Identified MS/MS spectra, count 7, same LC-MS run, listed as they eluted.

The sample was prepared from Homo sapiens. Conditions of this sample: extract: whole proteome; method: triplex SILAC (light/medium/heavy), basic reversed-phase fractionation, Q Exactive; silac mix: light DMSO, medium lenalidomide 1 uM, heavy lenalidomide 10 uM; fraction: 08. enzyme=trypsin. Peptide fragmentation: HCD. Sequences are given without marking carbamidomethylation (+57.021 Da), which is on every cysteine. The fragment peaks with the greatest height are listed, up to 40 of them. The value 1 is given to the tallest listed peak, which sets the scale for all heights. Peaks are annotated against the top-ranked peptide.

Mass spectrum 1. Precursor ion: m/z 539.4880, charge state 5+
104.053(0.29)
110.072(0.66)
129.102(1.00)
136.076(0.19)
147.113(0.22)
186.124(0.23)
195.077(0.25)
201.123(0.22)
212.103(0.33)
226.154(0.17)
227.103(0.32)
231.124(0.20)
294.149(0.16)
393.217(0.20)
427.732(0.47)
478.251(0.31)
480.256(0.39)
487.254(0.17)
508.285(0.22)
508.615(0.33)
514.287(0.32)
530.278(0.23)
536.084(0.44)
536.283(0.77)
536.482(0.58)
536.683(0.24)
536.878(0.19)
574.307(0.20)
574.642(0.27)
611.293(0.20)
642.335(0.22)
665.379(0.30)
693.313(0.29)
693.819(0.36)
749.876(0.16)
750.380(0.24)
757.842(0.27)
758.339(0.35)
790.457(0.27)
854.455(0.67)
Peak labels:
147.113 → y1
294.149 → y2
393.217 → y3
530.278 → y4
854.455 → y7
427.732 → y7 2+
574.307 → y15 3+
480.256 → b4
611.293 → b5
487.254 → b8 2+
749.876 → b13 2+
129.102 → y1-H2O
790.457 → y7-CH4SO
227.103 → b2-NH3
478.251 → b8-H2O 2+
536.084 → precursor-NH3 5+
104.053 → imm. M
110.072 → imm. H
536.283 → precursor-NH3 5+ isotope
536.482 → precursor-NH3 5+ 2nd isotope
536.683 → precursor-NH3 5+ 3rd isotope
574.642 → y15 3+ isotope
750.380 → b13 2+ isotope
Sequence: KDVHMPKHPELADKNVPNLHVM(ox)K - strong
Explained intensity: 66%

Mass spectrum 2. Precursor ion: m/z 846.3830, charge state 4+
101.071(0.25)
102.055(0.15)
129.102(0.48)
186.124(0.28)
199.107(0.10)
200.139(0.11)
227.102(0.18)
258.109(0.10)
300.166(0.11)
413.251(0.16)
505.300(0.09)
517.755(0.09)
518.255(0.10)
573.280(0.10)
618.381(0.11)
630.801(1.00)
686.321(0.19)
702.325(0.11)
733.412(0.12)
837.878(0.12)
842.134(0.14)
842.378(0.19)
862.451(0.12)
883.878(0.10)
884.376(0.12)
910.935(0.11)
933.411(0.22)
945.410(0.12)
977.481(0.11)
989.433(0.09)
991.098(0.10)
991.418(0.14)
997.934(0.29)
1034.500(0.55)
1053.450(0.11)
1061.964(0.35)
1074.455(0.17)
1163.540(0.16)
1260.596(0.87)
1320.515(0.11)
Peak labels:
505.300 → y4
618.381 → y5
733.412 → y6
862.451 → y7
977.481 → y8
1034.500 → y9
517.755 → y9 2+
1163.540 → y10
1260.596 → y11
630.801 → y11 2+
910.935 → y16 2+
186.124 → b2
300.166 → b3
413.251 → b4
573.280 → b5
702.325 → b6
945.410 → b9
1074.455 → b10
1320.515 → b12
883.878 → b16 2+
933.411 → b17 2+
997.934 → b18 2+
1061.964 → b19 2+
129.102 → y1-H2O
686.321 → y12-NH3 2+
1053.450 → b19-NH3 2+
842.134 → precursor-NH3 4+
199.107 → int PE-CO
227.102 → int PE
258.109 → int EQ
101.071 → imm. Q
102.055 → imm. E
518.255 → y9 2+ isotope
842.378 → precursor-NH3 4+ isotope
884.376 → b16 2+ isotope
Sequence: GKNICEGGEEMDNKFGVEQPEGDEDLTKEK - very strong
Explained intensity: 93% | From protein: DNA-directed RNA polymerase II subunit RPB1 (POLR2A, P24928) | Location: 150-179

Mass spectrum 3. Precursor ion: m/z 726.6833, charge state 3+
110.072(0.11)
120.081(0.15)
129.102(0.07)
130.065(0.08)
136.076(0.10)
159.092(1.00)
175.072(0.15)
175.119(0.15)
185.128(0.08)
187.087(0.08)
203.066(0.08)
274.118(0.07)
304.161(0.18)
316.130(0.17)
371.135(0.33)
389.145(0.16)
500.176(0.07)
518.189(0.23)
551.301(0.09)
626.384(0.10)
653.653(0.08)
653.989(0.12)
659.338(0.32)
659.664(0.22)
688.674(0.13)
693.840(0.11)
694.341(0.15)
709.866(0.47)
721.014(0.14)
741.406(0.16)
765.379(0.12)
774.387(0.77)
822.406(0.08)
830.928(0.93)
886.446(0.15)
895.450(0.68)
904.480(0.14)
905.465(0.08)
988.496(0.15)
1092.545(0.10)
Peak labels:
175.119 → y1
304.161 → y2
551.301 → y9 2+
659.338 → y11 2+
709.866 → y12 2+
774.387 → y13 2+
830.928 → y14 2+
895.450 → y15 2+
988.496 → y16 2+
203.066 → b2
389.145 → b3
518.189 → b4
765.379 → y13-H2O 2+
822.406 → y14-NH3 2+
886.446 → y15-H2O 2+
371.135 → b3-H2O
500.176 → b4-H2O
175.072 → a2
721.014 → precursor-NH3 3+
185.128 → int AL
274.118 → int SW
316.130 → int WE
159.092 → imm. W
Sequence: DSWELETSEKEALAREER - very strong
Explained intensity: 77% | From protein: FK506-binding protein-like (FKBPL, Q9UIM3) | Location: 197-214

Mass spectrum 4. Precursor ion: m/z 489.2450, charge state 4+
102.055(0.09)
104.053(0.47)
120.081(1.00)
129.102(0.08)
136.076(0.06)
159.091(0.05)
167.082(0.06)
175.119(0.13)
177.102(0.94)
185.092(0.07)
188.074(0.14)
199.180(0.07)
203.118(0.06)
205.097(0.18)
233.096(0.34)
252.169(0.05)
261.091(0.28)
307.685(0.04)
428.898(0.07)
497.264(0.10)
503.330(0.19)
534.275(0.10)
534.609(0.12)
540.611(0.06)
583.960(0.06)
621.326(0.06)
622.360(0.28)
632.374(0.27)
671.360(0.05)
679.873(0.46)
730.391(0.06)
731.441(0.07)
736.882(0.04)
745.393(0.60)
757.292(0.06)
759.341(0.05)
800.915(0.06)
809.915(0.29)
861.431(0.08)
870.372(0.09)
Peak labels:
175.119 → y1
503.330 → y4
252.169 → y4 2+
632.374 → y5
731.441 → y6
622.360 → y11 2+
679.873 → y12 2+
745.393 → y13 2+
497.264 → y13 3+
809.915 → y14 2+
583.960 → y15 3+
205.097 → b2
307.685 → y5-H2O 2+
671.360 → y12-NH3 2+
736.882 → y13-NH3 2+
800.915 → y14-H2O 2+
177.102 → a2
233.096 → int ME-CO
261.091 → int ME
102.055 → imm. E
104.053 → imm. M
120.081 → imm. F
Sequence: GFMEMN(deam)GRGELVESLKR - very strong
Explained intensity: 82% | From protein: Lipid droplet-regulating VLDL assembly factor AUP1 (AUP1, Q9Y679) | Location: 128-144

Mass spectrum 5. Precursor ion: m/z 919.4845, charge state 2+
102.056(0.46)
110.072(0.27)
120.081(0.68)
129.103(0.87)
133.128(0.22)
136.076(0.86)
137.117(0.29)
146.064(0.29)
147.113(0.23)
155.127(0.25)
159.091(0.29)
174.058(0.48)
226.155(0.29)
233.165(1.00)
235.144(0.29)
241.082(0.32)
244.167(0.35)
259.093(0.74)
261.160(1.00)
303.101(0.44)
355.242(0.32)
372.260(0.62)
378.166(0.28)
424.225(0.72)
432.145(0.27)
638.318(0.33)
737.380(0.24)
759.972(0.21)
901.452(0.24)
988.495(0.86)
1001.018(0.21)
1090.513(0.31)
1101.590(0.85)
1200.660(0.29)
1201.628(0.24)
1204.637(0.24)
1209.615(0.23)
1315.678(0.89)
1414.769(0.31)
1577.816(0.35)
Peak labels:
147.113 → y1
372.260 → y3
901.452 → y8
988.495 → y9
1101.590 → y10
1200.660 → y11
1315.678 → y12
1414.769 → y13
1577.816 → y14
261.160 → b2
424.225 → b3
638.318 → b5
737.380 → b6
129.103 → y1-H2O
233.165 → a2
226.155 → int PK
241.082 → int EE-H2O
259.093 → int EE
378.166 → int YVD
102.056 → imm. E
120.081 → imm. F
136.076 → imm. Y
Sequence: FIYVDVISEEEAAPKK - strong
Explained intensity: 71% | From protein: SAM domain-containing protein SAMSN-1 (SAMSN1, Q9NSI8) | Location: 216-231

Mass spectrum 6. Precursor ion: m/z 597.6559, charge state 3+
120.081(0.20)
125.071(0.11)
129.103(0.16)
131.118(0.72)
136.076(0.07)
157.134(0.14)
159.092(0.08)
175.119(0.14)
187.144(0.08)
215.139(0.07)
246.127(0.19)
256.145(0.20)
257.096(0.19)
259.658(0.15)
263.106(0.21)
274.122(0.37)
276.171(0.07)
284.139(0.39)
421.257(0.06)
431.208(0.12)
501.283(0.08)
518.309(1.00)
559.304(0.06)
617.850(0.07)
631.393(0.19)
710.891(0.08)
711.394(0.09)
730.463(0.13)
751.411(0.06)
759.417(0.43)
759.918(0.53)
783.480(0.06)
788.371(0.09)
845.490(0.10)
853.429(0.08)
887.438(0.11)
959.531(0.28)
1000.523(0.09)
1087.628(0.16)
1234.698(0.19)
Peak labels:
175.119 → y1
421.257 → y3
518.309 → y4
259.658 → y4 2+
631.393 → y5
730.463 → y6
845.490 → y7
959.531 → y8
1087.628 → y9
1234.698 → y10
617.850 → y10 2+
710.891 → y11 2+
759.417 → y12 2+
274.122 → b2
501.283 → y4-NH3
246.127 → a2
256.145 → int PW-CO
276.171 → int FK
284.139 → int PW
431.208 → int PWF
559.304 → int PWFK
788.371 → int PWFKND
120.081 → imm. F
159.092 → imm. W
711.394 → y11 2+ isotope
759.918 → y12 2+ isotope
Sequence: LCPWFKNDVIPFVR - very strong
Explained intensity: 72% | From protein: Kinetochore-associated protein 1 (KNTC1, P50748) | Location: 600-613

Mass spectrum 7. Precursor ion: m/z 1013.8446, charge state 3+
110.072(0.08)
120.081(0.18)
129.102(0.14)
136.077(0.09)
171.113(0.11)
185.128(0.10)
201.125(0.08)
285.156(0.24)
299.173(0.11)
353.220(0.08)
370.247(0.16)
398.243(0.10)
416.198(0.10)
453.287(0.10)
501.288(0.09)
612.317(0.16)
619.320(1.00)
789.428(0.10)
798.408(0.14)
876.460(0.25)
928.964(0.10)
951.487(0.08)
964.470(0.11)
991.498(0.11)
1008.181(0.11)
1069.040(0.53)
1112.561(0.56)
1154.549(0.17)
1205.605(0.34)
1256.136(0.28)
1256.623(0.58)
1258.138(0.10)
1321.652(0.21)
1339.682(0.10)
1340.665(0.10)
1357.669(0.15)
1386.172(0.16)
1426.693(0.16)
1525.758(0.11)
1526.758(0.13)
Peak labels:
619.320 → y5
789.428 → y7
876.460 → y8
991.498 → y9
1154.549 → y10
1339.682 → y12
1426.693 → y13
1525.758 → y14
1069.040 → y20 2+
1112.561 → y21 2+
1205.605 → y22 2+
1256.136 → y23 2+
1321.652 → y24 2+
171.113 → b2
398.243 → b5
612.317 → b7-H2O
798.408 → b8-H2O
370.247 → a5
1008.181 → precursor-NH3 3+
185.128 → int LA
285.156 → int GVGA
136.077 → imm. Y
1526.758 → y14 isotope
Sequence: IGVGAMTWSPLACGIVSGKYDSGIPPYSR - very strong
Explained intensity: 69% | From protein: Voltage-gated potassium channel subunit beta-2 (KCNAB2, Q13303) | Location: 236-264